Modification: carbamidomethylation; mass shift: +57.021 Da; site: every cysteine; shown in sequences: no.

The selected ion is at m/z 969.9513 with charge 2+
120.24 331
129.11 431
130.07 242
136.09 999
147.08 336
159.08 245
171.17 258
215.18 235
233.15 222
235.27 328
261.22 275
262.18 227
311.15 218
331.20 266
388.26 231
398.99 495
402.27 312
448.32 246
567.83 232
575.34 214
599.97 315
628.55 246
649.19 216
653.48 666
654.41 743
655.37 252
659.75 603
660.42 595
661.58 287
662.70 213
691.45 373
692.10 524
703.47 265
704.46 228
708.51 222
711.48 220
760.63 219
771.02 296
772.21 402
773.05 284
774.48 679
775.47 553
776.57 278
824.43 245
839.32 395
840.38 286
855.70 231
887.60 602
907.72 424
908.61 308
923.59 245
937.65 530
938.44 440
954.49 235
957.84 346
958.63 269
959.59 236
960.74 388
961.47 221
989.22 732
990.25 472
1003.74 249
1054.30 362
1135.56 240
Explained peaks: 147.08: y1, 708.51: y12²⁺, 129.11: y1-H2O, 960.74: precursor-H2O²⁺, 136.09: imm. Y
Candidate sequences: {"EKEHYCLADLASLM(ox)DK": "50%"}

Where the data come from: The sample was obtained from Homo sapiens. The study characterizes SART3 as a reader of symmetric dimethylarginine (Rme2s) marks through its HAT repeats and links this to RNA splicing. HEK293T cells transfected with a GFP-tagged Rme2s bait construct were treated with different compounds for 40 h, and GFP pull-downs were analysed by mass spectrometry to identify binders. Recorded for this sample: strain: HEK293T; material: cells; extract: GFP-Trap immunoprecipitation. Cleaved with trypsin. The fragmentation method was HCD, and the measurements were made on Orbitrap Fusion. The fragment scans are low resolution (about ±0.5 m/z).